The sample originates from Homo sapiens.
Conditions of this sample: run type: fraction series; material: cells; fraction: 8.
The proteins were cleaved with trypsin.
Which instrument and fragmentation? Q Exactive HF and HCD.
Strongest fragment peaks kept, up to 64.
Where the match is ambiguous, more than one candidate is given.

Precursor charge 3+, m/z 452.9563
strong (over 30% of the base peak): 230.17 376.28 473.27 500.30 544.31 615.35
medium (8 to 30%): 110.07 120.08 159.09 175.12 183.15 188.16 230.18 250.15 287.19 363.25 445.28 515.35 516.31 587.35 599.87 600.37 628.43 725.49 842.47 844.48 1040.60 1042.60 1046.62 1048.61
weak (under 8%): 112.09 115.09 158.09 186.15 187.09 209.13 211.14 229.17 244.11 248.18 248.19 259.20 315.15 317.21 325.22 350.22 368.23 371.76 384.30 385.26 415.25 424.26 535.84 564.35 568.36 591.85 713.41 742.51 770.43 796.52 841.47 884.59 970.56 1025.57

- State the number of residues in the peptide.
  Residues: 8.

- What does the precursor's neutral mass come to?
  Applying (m/z − 1.00728) × 3 yields 1355.847 Da.

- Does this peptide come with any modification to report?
  Yes, record a TMT 6/10/11-plex tag on the N-terminus and a TMT 6/10/11-plex tag on K8.

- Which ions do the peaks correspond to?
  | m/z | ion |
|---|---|
| 376.28 | y1 +K[+229.1629] |
| 742.51 | y4 +PIR |
| 371.76 | y4(2+) |
| 884.59 | y6 +AA |
| 535.84 | y7(2+) +W |
| 287.19 | b1 +[+229.1629]-G |
| 473.27 | b2 +W |
| 544.31 | b3 +A |
| 615.35 | b4 +A |
| 515.35 | y2-17 |
| 628.43 | y3-17 |
| 725.49 | y4-17 |
| 363.25 | y4-17(2+) |
| 796.52 | y5-17 |
| 259.20 | a1 |
| 445.28 | a2 |
| 516.31 | a3 |
| 587.35 | a4 |
| 183.15 | internal PI-28 |
| 211.14 | internal PI |
| 112.09 | imm. R-17 |
| 159.09 | imm. W |
| 230.17 | whole tag |

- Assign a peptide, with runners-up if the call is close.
  - [+229.1629]-GWAAPIRK[+229.1629], 99%

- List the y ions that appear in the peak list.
  y1, y4, y6 and y7.

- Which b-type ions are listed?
  b1, b2, b3 and b4.

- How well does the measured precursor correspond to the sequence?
  The theoretical value, m/z 452.9554, yields a relative error of +2.0 ppm.